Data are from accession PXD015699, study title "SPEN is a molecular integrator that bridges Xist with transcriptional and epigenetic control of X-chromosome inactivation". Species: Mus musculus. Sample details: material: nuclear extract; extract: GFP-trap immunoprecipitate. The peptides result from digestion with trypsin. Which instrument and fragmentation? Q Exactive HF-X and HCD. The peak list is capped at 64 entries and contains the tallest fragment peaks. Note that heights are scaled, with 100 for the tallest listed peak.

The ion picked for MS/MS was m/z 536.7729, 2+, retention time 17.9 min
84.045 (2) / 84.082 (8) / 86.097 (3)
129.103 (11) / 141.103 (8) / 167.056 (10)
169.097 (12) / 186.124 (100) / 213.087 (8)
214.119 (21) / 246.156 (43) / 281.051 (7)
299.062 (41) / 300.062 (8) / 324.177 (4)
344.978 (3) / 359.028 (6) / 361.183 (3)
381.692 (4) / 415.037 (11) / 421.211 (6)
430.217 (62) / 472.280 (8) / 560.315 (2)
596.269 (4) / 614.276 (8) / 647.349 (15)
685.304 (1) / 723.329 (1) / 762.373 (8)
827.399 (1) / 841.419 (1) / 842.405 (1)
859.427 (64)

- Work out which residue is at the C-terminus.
  The residue is arginine (R).

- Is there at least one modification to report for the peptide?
  No modification to report.

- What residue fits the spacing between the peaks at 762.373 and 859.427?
  Measured gap 97.054 versus residue mass 97.053: a match to proline (P).

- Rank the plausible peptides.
  NVPDSAKDAR
Confidence in the match: 99%
Alternative assignments: none in contention

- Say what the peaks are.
  84.082 (Imm-K-17), 186.124 (a2), 213.087 (PD internal), 214.119 (b2), 246.156 (y2), 324.177 (y6^2), 361.183 (y3), 381.692 (y7^2), 421.211 (y8-18^2), 430.217 (y8^2), 560.315 (y5), 614.276 (PDSAKD internal), 647.349 (y6), 762.373 (y7), 841.419 (y8-18), 842.405 (y8-17), 859.427 (y8)

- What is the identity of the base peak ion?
  You are looking at a2 at m/z 186.124, which corresponds to the first 2 residues (NV), charge 1+, minus CO.